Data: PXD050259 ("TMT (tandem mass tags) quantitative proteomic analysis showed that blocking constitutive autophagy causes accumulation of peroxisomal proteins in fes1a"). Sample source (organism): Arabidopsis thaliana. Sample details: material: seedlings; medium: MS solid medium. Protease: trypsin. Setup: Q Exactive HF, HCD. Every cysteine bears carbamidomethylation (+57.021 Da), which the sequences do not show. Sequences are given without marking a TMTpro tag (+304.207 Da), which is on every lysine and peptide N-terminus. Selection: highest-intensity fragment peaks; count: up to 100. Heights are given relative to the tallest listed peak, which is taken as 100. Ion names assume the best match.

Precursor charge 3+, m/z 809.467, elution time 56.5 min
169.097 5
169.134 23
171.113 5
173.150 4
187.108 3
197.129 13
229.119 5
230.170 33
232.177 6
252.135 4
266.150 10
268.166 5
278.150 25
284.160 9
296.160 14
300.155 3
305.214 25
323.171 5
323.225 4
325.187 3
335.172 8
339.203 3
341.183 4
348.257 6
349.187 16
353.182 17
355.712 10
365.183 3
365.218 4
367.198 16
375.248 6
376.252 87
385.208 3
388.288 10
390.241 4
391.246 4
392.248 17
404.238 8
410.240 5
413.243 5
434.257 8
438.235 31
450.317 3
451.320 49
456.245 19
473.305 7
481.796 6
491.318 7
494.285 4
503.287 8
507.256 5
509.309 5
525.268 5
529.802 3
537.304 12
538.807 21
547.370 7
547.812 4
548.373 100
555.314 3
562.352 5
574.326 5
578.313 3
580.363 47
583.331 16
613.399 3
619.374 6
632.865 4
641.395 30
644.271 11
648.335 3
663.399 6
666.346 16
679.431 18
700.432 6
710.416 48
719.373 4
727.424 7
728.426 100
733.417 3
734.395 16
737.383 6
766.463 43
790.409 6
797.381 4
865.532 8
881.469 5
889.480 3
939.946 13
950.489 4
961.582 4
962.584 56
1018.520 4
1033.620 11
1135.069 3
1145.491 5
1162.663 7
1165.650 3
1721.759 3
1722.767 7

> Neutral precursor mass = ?
(m/z − 1.00728) × 3 = 2425.379 Da.

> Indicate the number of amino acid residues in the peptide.
19 amino acid residues.

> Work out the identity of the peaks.
451.320 (y1 +K); 580.363 (y2 +E); 679.431 (y3 +V); 766.463 (y4 +S); 865.532 (y5 +V); 962.584 (y6 +P); 481.796 (y6++); 1033.620 (y7 +A); 1162.663 (y8 +E); 376.252 (b1 +A); 473.305 (b2 +P); 641.395 (b4 +PA); 728.426 (b5 +S); 1165.650 (b10); 562.352 (y2-H2O); 710.416 (b5-H2O); 348.257 (a1); 613.399 (a4); 700.432 (a5); 169.097 (PA internal); 169.134 (PV-CO internal); 171.113 (AV internal); 187.108 (VS internal); 197.129 (PV internal); 229.119 (VE internal); 266.150 (PPA internal); 268.166 (APV internal); 278.150 (PPT-H2O internal); 284.160 (PVS internal); 296.160 (PPT internal); 300.155 (AVE internal); 341.183 (PTAA internal); 353.182 (PPAS internal); 367.198 (PPTA internal); 438.235 (PPTAA internal); 537.304 (PPTAAV internal); 305.214 (intact tag)

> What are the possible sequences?
APPASPPTAAVEAPVSVEK [very strong, 99%]

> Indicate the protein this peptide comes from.
Dihydrolipoyllysine-residue acetyltransferase component 5 of pyruvate dehydrogenase complex, chloroplastic (EMB3003, Q9C8P0), residues 138 to 156 (shared; other genes: 1).